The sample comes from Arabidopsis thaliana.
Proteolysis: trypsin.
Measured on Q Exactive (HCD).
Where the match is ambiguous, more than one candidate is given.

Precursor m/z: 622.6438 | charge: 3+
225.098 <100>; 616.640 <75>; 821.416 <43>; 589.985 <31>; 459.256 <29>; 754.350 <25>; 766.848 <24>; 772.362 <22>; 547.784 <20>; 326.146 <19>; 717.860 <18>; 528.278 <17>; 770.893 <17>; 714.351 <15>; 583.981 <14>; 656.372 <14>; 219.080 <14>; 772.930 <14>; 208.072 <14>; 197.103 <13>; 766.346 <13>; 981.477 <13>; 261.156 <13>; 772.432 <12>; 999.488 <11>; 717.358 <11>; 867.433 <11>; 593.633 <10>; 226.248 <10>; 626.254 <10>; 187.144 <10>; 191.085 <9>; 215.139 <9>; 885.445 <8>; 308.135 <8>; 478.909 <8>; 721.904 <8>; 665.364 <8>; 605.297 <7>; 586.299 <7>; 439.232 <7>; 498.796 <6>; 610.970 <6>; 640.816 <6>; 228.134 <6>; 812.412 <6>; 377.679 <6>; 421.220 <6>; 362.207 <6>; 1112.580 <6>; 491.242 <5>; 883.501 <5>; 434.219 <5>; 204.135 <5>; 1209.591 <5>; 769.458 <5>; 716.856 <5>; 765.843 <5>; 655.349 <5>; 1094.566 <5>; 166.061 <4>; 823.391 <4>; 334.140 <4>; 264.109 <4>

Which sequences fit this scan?
SHTLFADLNIKS[Phospho]PTGGK
Confidence in the match: near certain, 99%

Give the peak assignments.
187.14 (internal TL-CO) | 197.10 (a2) | 204.14 (y2) | 215.14 (internal TL) | 225.10 (b2) | 228.13 (internal LN) | 261.16 (y3) | 308.14 (b3-H2O) | 326.15 (b3) | 334.14 (internal FAD) | 362.21 (y4) | 377.68 (y7++) | 421.22 (b4-H2O) | 434.22 (y8++) | 439.23 (b4) | 459.26 (y5) | 491.24 (y9++) | 498.80 (y10-H3PO4++) | 528.28 (y6-H3PO4) | 547.78 (y10++) | 586.30 (b5) | 589.99 (precursor-H3PO4+++) | 593.63 (y16+++) | 605.30 (y11++) | 616.64 (precursor-H2O+++) | 626.25 (y6) | 640.82 (y12++) | 655.35 (b12-H3PO4++) | 656.37 (y7-H3PO4) | 665.36 (y13-H3PO4++) | 714.35 (y13++) | 721.90 (y14-H3PO4++) | 754.35 (y7) | 769.46 (y8-H3PO4) | 770.89 (y14++) | 772.36 (b7) | 772.43 (y15-H3PO4++) | 772.93 (y15-H3PO4++ isotope) | 812.41 (y15-H2O++) | 821.42 (y15++) | 823.39 (b15-NH3++) | 867.43 (y8) | 883.50 (y9-H3PO4) | 885.45 (b8) | 981.48 (y9) | 999.49 (b9) | 1094.57 (y10) | 1112.58 (b10) | 1209.59 (y11)